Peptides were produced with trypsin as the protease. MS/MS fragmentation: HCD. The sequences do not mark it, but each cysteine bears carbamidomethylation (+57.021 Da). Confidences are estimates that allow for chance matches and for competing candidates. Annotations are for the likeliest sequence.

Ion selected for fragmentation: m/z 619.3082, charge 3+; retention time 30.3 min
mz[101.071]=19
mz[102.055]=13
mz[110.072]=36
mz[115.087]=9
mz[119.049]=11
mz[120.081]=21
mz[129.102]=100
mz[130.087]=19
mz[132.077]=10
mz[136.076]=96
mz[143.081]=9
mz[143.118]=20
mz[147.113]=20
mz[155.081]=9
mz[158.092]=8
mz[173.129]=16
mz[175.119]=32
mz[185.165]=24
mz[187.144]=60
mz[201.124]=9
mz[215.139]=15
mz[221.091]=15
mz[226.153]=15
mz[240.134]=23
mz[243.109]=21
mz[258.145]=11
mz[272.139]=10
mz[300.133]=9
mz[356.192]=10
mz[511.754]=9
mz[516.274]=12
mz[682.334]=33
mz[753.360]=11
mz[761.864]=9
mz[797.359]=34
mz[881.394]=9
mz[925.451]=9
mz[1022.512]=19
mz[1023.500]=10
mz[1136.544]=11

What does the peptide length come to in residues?
It has 15 residues.

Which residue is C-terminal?
R = arginine.

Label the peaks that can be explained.
175.12	y1 +R
682.33	y5
797.36	y6 +D
925.45	y7 +K
1022.51	y8 +P
511.75	y8^2
1136.54	y9 +N
761.86	y12^2 +EKE
221.09	b2 +YG
158.09	y1-NH3
753.36	y12-NH3^2
102.06	Imm-E
136.08	Imm-Y

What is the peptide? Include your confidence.
YGLEKENPKDYCIAR [99%]

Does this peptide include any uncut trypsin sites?
2 (after K5 and K9).

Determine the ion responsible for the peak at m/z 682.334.
Identity of m/z 682.334: y5 - the last 5 residues (YCIAR), charge 1+.

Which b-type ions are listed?
b2.